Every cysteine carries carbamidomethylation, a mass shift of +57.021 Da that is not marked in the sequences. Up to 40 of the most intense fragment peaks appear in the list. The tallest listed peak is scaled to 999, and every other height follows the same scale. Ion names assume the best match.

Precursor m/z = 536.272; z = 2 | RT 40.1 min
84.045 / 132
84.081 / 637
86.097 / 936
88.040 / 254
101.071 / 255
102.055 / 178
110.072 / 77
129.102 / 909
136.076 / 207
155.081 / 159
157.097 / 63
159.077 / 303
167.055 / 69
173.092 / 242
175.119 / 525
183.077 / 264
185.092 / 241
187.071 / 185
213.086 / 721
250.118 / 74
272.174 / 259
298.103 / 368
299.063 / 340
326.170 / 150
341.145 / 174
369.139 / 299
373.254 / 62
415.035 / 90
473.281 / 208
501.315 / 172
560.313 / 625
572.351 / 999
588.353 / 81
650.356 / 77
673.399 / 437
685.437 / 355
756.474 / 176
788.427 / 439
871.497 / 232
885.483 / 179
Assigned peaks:
mz,ion
175.119,y1
473.281,y4
560.313,y5
673.399,y6
788.427,y7
885.483,y8
187.071,b2
88.040,a1
159.077,a2
326.170,internal PDI
84.045,imm. Q-NH3
86.097,imm. L/I
101.071,imm. Q
ID: DAPDISGLQR - 90%
Molecular formula: C44H74N14O17
Intensity explained: 38%
Bond coverage: 6 of 9
Order taken from the database: D1-A2, G7-Q9
Probably co-isolated: EADAIAQVVR (2+), giving y3 373.254, y4 501.315, y5 572.351, y6 685.437, y7 756.474, y8 871.497

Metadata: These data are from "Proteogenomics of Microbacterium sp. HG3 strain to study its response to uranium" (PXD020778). Species: Microbacterium sp. Conditions of this sample: strain: HG3. The digest was prepared with trypsin. Measured on Q Exactive HF.